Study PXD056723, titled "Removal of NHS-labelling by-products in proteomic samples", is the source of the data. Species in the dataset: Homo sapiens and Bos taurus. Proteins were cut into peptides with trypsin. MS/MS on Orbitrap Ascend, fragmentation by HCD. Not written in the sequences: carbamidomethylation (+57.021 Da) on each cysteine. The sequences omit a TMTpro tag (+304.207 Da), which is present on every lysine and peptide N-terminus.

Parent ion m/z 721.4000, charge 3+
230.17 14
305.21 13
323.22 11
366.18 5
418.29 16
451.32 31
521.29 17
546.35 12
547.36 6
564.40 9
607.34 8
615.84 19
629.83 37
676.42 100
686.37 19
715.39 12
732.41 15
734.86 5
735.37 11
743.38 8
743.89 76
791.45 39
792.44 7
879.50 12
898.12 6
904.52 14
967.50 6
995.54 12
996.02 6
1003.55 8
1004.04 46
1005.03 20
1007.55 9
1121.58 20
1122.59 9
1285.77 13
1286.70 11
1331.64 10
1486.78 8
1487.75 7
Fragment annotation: cleaved tag at 305.21, internal HLD at 366.18, b1 at 418.29, y1 at 451.32, y6(2+) at 521.29, b2 at 546.35, b7(2+) at 629.83, y3 at 676.42, b8(2+) at 686.37, parent-H2O(3+) at 715.39, b9-NH3(2+) at 735.37, b9(2+) at 743.89, y4 at 791.45, b4 at 879.50, y5 at 904.52, b5 at 1007.55, b6 at 1121.58, b9 at 1486.78
Putative IDs:
#1 LQWFQNHLDPQK | confident, 99%
Modifications: only the fixed ones; Molecular formula: C88[13C]14H154N22[15N]4O25; Monoisotopic mass: 2161.1930 Da; Precursor mass error: -6.8 ppm; Intensity explained: 64%; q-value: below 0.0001; Source protein: Translation machinery-associated protein 16 (TMA16, Q96EY4); Residues: 55-66; Neutral mass: 2161.178 Da; Stretches of unproven order: W3-F4, P10-Q11